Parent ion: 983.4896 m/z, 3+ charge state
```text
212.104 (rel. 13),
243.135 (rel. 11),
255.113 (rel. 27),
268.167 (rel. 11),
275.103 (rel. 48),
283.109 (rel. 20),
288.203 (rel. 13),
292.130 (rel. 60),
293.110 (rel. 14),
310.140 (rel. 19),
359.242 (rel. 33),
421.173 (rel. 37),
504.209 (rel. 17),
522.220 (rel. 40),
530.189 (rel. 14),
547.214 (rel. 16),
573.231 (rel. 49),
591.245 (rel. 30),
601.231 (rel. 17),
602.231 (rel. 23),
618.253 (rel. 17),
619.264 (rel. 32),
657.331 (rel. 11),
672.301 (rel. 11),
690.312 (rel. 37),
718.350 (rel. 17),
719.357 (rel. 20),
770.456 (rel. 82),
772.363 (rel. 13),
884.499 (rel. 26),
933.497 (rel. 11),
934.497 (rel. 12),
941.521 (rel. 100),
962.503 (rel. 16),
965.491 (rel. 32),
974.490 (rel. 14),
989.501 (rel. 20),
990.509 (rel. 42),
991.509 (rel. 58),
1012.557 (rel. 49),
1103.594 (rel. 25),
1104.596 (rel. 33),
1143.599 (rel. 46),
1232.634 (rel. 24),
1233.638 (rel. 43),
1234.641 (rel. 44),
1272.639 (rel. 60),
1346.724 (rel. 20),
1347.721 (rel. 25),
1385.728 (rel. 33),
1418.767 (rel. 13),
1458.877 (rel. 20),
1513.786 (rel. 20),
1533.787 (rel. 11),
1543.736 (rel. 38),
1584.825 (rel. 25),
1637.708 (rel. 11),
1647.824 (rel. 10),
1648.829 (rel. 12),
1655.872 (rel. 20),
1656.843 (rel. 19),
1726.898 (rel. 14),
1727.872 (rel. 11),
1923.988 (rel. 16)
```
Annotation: {"y2 +LR": 288.203, "y3 +A": 359.242, "y7": 770.456, "y8 +N": 884.499, "y9 +G": 941.521, "y10 +A": 1012.557, "y11 +M": 1143.599, "y12 +E": 1272.639, "y13 +L": 1385.728, "y14 +Q": 1513.786, "y15 +A": 1584.825, "y16 +A": 1655.872, "y17 +A": 1726.898, "b3 +[Acetyl]-SYQ": 421.173, "b4 +T": 522.220, "b2-H2O": 275.103, "b4-H2O": 504.209, "b5-H2O": 591.245, "b6-H2O": 690.312, "internal NP": 212.104, "internal LE": 243.135, "internal YQ": 292.130}
Candidate: [Acetyl]-SYQTSVAQDSLAAAQLEMAGNPNSIALR
Chance of being right: 99%
Elemental formula: C124H202N36O45S
Bond coverage: 15 of 27
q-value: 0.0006
From protein: Selenophosphate synthetase (sps1, Q3HR35)
Protein's organism: Bombyx mori

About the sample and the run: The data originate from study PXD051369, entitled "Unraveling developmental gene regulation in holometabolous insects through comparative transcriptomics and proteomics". In terms of species, the sample is from Bombyx mori. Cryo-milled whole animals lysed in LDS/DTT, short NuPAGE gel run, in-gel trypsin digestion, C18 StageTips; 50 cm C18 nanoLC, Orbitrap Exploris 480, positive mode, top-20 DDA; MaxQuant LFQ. Recorded for this sample: material: whole animal; time: pupa, day 3 post-pupation; stage: pupa. Peptides were generated by digestion with trypsin. Instrument = Orbitrap Exploris 480; fragmentation = HCD.